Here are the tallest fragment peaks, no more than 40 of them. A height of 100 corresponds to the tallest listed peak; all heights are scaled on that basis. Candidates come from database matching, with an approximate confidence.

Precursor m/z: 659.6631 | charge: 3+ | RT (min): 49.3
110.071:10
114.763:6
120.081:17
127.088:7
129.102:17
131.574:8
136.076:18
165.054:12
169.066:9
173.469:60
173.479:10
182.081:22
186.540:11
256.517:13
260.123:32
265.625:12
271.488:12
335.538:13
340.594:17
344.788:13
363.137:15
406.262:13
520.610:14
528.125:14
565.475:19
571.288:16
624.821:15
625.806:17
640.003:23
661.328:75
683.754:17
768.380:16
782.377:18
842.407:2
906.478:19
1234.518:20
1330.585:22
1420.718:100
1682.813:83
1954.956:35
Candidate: GPSGQKTIHSEQAVFDIY (prob. 0.90)
Modified residues: none | Backbone bonds with an ion: 6 of 17 | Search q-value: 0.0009 | Protein: CD166 antigen (ALCAM, Q13740) | Organism: Homo sapiens | Measured neutral mass: 1975.967 Da | Stretches of unproven order: G1-H9, S10-Q12, F15-D16
Peaks accounted for: {"immonium H": 110.071, "immonium F": 120.081, "a2": 127.088, "immonium Y": 136.076, "y1": 182.081, "b12++": 625.806, "b13++": 661.328, "b9": 906.478, "b14": 1420.718, "b16": 1682.813}

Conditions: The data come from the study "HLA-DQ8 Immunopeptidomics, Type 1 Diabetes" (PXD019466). The biological material was derived from Homo sapiens. Digestion enzyme: none used. For these measurements the instrument was Orbitrap Fusion.